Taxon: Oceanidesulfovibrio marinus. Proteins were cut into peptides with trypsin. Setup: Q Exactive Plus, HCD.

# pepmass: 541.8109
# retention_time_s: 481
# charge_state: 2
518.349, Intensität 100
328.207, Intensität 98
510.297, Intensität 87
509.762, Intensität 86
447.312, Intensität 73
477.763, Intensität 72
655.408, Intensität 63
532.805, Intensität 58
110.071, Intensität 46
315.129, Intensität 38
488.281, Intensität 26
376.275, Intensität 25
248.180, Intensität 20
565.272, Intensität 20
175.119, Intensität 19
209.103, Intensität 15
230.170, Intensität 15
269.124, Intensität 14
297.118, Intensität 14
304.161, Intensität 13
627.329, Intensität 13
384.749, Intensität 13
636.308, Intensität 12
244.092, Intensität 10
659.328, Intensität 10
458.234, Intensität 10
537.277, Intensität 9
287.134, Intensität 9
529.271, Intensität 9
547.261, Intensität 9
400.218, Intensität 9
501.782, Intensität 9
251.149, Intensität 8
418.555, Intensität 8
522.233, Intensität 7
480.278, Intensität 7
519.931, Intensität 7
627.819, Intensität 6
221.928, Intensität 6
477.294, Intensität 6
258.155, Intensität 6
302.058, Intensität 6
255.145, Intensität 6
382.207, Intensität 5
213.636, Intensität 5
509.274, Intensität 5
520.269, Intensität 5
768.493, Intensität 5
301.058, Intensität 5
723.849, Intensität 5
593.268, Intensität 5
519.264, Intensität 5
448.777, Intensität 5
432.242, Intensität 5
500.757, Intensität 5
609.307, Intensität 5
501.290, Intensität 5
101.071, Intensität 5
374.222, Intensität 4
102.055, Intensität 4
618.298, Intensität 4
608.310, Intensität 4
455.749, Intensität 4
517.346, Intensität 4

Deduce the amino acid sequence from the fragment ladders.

A neutral mass of 1081.607 Da follows from the precursor at m/z 541.8109 with charge 2+.

Beginning at water plus a proton (19.018), read the y ions from the C-terminus:
y1 376.275: +357.257 = K(+229.16)
y2 447.312: +71.037 = A
y3 518.349: +71.037 = A
y4 655.408: +137.059 = H
y5 768.493: +113.085 = L/I
Remainder from the last y ion to MH+: 314.12 = a gap (could be Q + W, in either order)

The b series goes from the N-terminus, and its starting value is a proton (1.007):
b? 244.092: +243.085 = a gap (could be D + Q, or E + N, or G + W, in either order)
b? 315.129: +71.037 = A
b? 565.272: +250.143 = a gap (could be H + L/I, in either order)
b? 636.308: +71.036 = A
From the last b ion up to MH+ less water: 428.30 = a gap (could be A + K(+229.16), in either order)

Result: [243.085]ALHAAK[TMT6plex], incomplete where a mass is shown. L stands for leucine or isoleucine, which have the same mass.

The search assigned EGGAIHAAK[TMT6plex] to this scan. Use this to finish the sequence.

- EGG: calculated 243.086, observed 243.085
The peptide's calculated mass is 1081.608 Da.

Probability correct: 0.99
Peak labels:
| m/z | ion |
|---|---|
| 376.28 | y1+ +K[TMT6plex] |
| 447.31 | y2+ +A |
| 518.35 | y3+ +A |
| 655.41 | y4+ +H |
| 328.21 | y4++ |
| 768.49 | y5+ +I |
| 384.75 | y5++ |
| 448.78 | y7++ +GA |
| 477.29 | y8++ +G |
| 244.09 | b3+ +EGG |
| 315.13 | b4+ +A |
| 565.27 | b6+ +IH |
| 636.31 | b7+ +A |
| 297.12 | b4-H2O+ |
| 547.26 | b6-H2O+ |
| 618.30 | b7-H2O+ |
| 102.06 | a1+ |
| 287.13 | a4+ |
| 537.28 | a6+ |
| 608.31 | a7+ |
| 532.81 | parent-H2O++ |
| 209.10 | internal HA |
| 251.15 | internal IH |
| 110.07 | immonium H |
| 230.17 | intact tag |